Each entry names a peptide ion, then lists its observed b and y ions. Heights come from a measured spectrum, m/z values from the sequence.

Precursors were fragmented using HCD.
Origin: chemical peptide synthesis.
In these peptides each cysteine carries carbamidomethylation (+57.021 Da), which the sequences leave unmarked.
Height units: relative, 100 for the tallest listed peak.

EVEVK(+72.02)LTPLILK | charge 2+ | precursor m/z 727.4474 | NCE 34
147.113 : 24 (y1) | 229.118 : 55 (b2) | 260.197 : 29 (y2) | 358.161 : 43 (b3) | 373.281 : 18 (y3) |
457.229 : 8 (b4) | 486.365 : 5 (y4) | 499.336 : 11 (y8^2+) | 548.871 : 3 (y9^2+) | 583.418 : 100 (y5) |
657.345 : 6 (b5) | 684.465 : 81 (y6) | 770.429 : 2 (b6) | 797.549 : 90 (y7) | 997.666 : 76 (y8) |
1096.734 : 33 (y9) | 1225.777 : 29 (y10)

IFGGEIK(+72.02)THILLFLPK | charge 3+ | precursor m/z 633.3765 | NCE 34
147.113 : 16 (y1) | 244.166 : 100 (y2) | 261.160 : 16 (b2) | 318.181 : 1 (b3) | 357.250 : 14 (y3) |
375.203 : 3 (b4) | 504.245 : 3 (b5) | 504.318 : 6 (y4) | 528.280 : 2 (b9^2+) | 541.342 : 2 (y9^2+) |
617.402 : 5 (y5) | 641.400 : 5 (y10^2+) | 697.942 : 6 (y11^2+) | 730.486 : 8 (y6) | 762.463 : 1 (y12^2+) |
790.974 : 6 (y13^2+) | 819.485 : 22 (y14^2+) | 843.570 : 6 (y7) | 893.019 : 10 (y15^2+) | 980.629 : 11 (y8) |
1055.552 : 8 (b9) | 1081.677 : 15 (y9) | 1168.636 : 8 (b10) | 1281.720 : 28 (b11) | 1394.804 : 14 (b12) |
1541.873 : 5 (b13)

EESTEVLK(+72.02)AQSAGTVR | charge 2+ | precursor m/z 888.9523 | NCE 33
175.119 : 21 (y1) | 259.092 : 14 (b2) | 274.187 : 4 (y2) | 346.124 : 6 (b3) | 375.235 : 5 (y3) |
432.257 : 15 (y4) | 447.172 : 3 (b4) | 503.294 : 16 (y5) | 576.215 : 10 (b5) | 590.326 : 29 (y6) |
675.283 : 6 (b6) | 718.384 : 40 (y7) | 788.367 : 2 (b7) | 789.421 : 100 (y8) | 989.537 : 88 (y9) |
1102.621 : 99 (y10) | 1201.690 : 41 (y11) | 1330.733 : 16 (y12) | 1431.780 : 5 (y13) | 1518.812 : 6 (y14)

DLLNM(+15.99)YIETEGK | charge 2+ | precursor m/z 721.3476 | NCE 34
147.113 : 40 (y1) | 204.134 : 56 (y2) | 229.118 : 100 (b2) | 333.177 : 16 (y3) | 342.202 : 15 (b3) |
434.225 : 55 (y4) | 456.245 : 8 (b4) | 563.267 : 53 (y5) | 603.281 : 9 (b5) | 676.351 : 46 (y6) |
766.344 : 5 (b6) | 839.415 : 67 (y7) | 986.450 : 26 (y8) | 1100.493 : 31 (y9) | 1213.577 : 9 (y10) |
1295.582 : 7 (b11)

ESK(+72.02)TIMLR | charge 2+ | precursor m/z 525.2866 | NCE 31
175.119 : 29 (y1) | 217.082 : 2 (b2) | 266.667 : 1 (y4^2+) | 288.203 : 20 (y2) | 417.198 : 5 (b3) |
417.249 : 8 (y6^2+) | 419.243 : 65 (y3) | 438.231 : 1 (b7^2+) | 460.765 : 4 (y7^2+) | 532.328 : 59 (y4) |
631.330 : 1 (b5) | 633.375 : 100 (y5) | 833.491 : 14 (y6) | 875.454 : 1 (b7) | 920.523 : 5 (y7)

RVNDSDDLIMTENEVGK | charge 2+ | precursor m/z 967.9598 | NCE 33
147.113 : 26 (y1) | 204.134 : 70 (y2) | 303.203 : 47 (y3) | 485.247 : 53 (b4) | 514.754 : 18 (b9^2+) |
546.288 : 19 (y5) | 630.798 : 16 (b11^2+) | 687.306 : 29 (b6) | 776.378 : 23 (y7) | 802.333 : 85 (b7) |
816.862 : 16 (b14^2+) | 907.419 : 28 (y8) | 915.417 : 75 (b8) | 1028.501 : 100 (b9) | 1159.541 : 63 (b10) |
1260.589 : 18 (b11) | 1389.631 : 23 (b12) | 1503.674 : 19 (b13) | 1632.717 : 33 (b14)

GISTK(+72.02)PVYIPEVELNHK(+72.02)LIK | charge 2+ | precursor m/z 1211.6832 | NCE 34
147.113 : 5 (y1) | 171.113 : 13 (b2) | 258.145 : 18 (b3) | 359.193 : 5 (b4) | 559.309 : 6 (b5) |
573.397 : 9 (y4) | 696.398 : 7 (y11^2+) | 710.456 : 16 (y5) | 824.499 : 11 (y6) | 937.583 : 12 (y7) |
1066.625 : 6 (y8) | 1165.694 : 6 (y9) | 1391.789 : 100 (y11) | 1504.873 : 15 (y12) | 1667.937 : 7 (y13) |
1864.058 : 28 (y15)

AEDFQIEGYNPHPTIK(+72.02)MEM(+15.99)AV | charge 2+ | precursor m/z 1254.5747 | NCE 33
189.123 : 7 (y2) | 201.087 : 44 (b2) | 316.114 : 100 (b3) | 336.159 : 18 (y3) | 463.182 : 21 (b4) |
591.241 : 37 (b5) | 704.325 : 21 (b6) | 833.368 : 8 (b7) | 1010.490 : 8 (y8) | 1107.542 : 10 (y9) |
1244.601 : 9 (y10) | 1341.654 : 17 (y11) | 1675.782 : 7 (y14) | 1804.824 : 7 (y15)

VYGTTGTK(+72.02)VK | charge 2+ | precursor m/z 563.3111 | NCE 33
147.113 : 4 (y1) | 246.181 : 4 (y2) | 263.139 : 18 (b2) | 320.160 : 6 (b3) | 353.211 : 1 (y6^2+) |
403.735 : 1 (y7^2+) | 421.208 : 1 (b4) | 432.245 : 1 (y8^2+) | 446.297 : 8 (y3) | 513.777 : 1 (y9^2+) |
522.256 : 1 (b5) | 547.345 : 4 (y4) | 604.366 : 18 (y5) | 705.414 : 24 (y6) | 806.462 : 13 (y7) |
863.483 : 100 (y8) | 880.441 : 1 (b8) | 1026.547 : 24 (y9)

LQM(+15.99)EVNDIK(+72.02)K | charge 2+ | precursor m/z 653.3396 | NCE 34
147.113 : 84 (y1) | 242.150 : 100 (b2) | 347.229 : 100 (y2) | 389.185 : 28 (b3) | 460.313 : 33 (y3) |
689.383 : 37 (y5) | 788.451 : 36 (y6) | 917.494 : 33 (y7) | 1064.529 : 78 (y8)

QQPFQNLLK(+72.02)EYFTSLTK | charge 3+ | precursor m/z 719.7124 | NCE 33
147.113 : 61 (y1) | 248.160 : 65 (y2) | 257.124 : 34 (b2) | 361.245 : 28 (y3) | 448.277 : 58 (y4) |
501.246 : 40 (b4) | 549.324 : 71 (y5) | 629.304 : 28 (b5) | 696.393 : 65 (y6) | 743.347 : 93 (b6) |
856.431 : 26 (b7) | 859.456 : 100 (y7) | 969.515 : 33 (b8) | 988.499 : 99 (y8) | 1188.615 : 78 (y9)